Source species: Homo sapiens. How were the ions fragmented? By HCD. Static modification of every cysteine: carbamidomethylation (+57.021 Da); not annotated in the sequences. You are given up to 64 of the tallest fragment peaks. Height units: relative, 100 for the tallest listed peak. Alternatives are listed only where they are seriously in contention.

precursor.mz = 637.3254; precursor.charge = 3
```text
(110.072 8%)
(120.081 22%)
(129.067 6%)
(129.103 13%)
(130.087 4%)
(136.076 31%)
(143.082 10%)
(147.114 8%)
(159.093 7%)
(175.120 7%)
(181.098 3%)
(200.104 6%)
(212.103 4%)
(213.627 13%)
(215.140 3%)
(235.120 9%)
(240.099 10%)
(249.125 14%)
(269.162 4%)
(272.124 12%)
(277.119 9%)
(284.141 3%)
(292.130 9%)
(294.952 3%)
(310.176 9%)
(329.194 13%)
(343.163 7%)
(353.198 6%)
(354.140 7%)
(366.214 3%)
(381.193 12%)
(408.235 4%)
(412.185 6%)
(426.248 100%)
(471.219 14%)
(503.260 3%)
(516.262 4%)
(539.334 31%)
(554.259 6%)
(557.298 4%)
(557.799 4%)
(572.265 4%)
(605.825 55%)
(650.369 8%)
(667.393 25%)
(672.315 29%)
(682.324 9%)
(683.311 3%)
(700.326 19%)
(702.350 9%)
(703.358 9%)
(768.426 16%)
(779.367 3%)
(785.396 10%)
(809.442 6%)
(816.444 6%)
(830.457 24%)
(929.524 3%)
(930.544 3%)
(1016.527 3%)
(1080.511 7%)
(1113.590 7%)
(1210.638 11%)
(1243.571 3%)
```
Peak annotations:
imm(Y) 136.08
b2 143.08
imm(W) 159.09
y1 175.12
int. AQ 200.10
y4++ 213.63
b3 272.12
int. PW 284.14
int. YQ 292.13
y3 329.19
b4 343.16
int. PPW 381.19
y4-H2O 408.24
y4 426.25
b5 471.22
y5 539.33
b6-H2O 554.26
y9++ 557.30
y9++ isotope 557.80
b6 572.27
y10++ 605.83
y6-NH3 650.37
y6 667.39
int. PPWYQ 672.32
b7-H2O 682.32
b7-NH3 683.31
b7 700.33
b8-H2O 779.37
int. PPWYQL 785.40
y7 830.46
y8 1016.53
b10 1080.51
y9 1113.59
y10 1210.64
b11 1243.57
Putative IDs:
#1 AAEAQTQPPWYQLPPGR (prob. 0.99)
Monoisotopic mass: 1908.9482 Da | Precursor mass error: +3.2 ppm | Share of listed intensity explained: 71% | Protein match: Leukocyte receptor cluster member 1 (LENG1, Q96BZ8) | Taxon: Homo sapiens | Observed mass: 1908.954 Da